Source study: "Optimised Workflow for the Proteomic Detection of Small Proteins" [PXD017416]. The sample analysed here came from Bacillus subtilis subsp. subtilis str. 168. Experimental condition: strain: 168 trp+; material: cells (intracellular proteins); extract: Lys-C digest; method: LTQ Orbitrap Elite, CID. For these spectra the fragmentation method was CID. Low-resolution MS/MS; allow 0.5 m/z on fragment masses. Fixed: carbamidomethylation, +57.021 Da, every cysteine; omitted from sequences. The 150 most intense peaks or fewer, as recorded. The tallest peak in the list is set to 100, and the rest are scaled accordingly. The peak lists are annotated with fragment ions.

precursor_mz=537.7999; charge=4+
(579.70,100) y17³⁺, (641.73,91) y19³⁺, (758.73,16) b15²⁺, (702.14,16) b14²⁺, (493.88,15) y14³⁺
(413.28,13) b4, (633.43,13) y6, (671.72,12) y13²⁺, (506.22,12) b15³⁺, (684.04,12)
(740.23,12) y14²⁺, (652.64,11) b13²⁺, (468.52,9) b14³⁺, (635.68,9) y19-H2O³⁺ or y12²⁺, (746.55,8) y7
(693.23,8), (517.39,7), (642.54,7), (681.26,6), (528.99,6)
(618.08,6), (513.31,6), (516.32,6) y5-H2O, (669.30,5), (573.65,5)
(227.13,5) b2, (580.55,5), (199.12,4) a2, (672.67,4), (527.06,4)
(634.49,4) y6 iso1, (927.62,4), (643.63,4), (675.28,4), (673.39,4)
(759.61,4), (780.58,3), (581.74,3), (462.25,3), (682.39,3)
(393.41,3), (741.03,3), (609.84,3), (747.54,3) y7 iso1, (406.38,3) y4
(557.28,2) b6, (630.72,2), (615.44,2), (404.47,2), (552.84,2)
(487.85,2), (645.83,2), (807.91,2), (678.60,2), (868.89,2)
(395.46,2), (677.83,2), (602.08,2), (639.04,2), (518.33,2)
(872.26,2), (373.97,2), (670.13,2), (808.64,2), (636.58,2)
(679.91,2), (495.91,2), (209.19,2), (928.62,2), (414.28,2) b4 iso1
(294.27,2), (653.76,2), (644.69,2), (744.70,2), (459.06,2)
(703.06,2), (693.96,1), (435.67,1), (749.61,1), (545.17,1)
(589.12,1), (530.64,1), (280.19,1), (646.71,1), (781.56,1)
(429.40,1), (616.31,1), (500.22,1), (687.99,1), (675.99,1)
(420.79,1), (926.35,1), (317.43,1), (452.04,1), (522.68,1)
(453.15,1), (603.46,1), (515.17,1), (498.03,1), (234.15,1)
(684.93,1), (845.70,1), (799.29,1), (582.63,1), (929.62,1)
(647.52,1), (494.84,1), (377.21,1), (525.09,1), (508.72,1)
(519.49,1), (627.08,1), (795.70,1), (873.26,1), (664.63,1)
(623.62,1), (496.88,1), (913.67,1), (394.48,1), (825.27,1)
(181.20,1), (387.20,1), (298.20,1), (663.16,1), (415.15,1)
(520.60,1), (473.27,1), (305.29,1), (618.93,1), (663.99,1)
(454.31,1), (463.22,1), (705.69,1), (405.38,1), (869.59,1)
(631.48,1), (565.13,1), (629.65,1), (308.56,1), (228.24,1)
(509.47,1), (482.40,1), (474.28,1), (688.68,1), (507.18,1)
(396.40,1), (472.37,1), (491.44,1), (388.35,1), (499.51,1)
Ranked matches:
* (+26.02)-VTADSGIHARPATVLVQTASK (85%)
Mods: an acetaldehyde adduct on the N-terminus | Intensity explained: 59% | Bonds covered: 9 of 20 | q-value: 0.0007 | Source protein: Phosphocarrier protein HPr (ptsH, P08877) | Residues: 8-28 | Species: Bacillus subtilis | Precursor neutral mass: 2147.170 Da | Residues the ladder does not order: V1-T2, A3-D4, S5-G6, A9-T13, V16-Q17, T18-K21